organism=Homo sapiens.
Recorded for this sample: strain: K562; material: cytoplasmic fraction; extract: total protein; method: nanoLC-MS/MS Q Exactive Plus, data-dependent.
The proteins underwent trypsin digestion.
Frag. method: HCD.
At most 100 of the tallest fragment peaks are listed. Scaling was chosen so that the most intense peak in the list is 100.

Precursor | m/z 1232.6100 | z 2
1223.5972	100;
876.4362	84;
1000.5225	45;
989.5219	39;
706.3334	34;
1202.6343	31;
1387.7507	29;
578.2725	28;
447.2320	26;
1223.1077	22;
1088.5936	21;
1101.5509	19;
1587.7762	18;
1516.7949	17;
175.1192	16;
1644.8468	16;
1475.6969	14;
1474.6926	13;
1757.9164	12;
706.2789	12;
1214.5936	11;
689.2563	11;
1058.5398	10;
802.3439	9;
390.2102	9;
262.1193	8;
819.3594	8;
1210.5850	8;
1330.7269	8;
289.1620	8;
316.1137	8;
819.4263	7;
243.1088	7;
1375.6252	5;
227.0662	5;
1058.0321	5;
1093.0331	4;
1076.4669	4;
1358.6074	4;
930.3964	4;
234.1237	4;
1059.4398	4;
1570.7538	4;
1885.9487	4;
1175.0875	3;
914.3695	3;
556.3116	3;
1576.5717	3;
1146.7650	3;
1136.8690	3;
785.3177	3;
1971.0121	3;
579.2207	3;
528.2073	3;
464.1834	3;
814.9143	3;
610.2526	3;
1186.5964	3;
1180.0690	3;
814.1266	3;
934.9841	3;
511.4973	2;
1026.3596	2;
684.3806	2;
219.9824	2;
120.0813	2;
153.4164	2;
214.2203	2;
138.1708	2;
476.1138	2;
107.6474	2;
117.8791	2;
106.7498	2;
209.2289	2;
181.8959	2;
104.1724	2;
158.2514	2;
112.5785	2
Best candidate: NFSDNQLQEGKNVIGLQMGTNR with an M+1 precursor [fairly confident]
Molecular formula: C102H167N33O36S
Species: Homo sapiens
Observed mass: 2463.205 Da (M+1 peak)
What each peak is: 175.1192 -> y1 | 289.1620 -> y2 | 390.2102 -> y3 | 447.2320 -> y4 | 578.2725 -> y5 | 706.3334 -> y6 | 876.4362 -> y8 | 989.5219 -> y9 | 1088.5936 -> y10 | 1202.6343 -> y11 | 1330.7269 -> y12 | 1387.7507 -> y13 | 1516.7949 -> y14 | 1644.8468 -> y15 | 1000.5225 -> y18^2 | 1058.0321 -> y19^2 | 1101.5509 -> y20^2 | 1175.0875 -> y21^2 | 262.1193 -> b2 | 464.1834 -> b4 | 706.2789 -> b6 | 819.3594 -> b7 | 1076.4669 -> b9 | 1375.6252 -> b12 | 1474.6926 -> b13 | 1587.7762 -> b14 | 1885.9487 -> b17 | 934.9841 -> y17-NH3^2 | 1093.0331 -> y20-NH3^2 | 689.2563 -> b6-NH3 | 802.3439 -> b7-NH3 | 930.3964 -> b8-NH3 | 1059.4398 -> b9-NH3 | 1358.6074 -> b12-NH3 | 1570.7538 -> b14-NH3 | 234.1237 -> a2 | 1223.1077 -> parent-H2O^2 | 1223.5972 -> parent-NH3^2 | 243.1088 -> int(NQ) | 120.0813 -> imm(F) | 1058.5398 -> y19^2 M+1 | 1475.6969 -> b13 M+1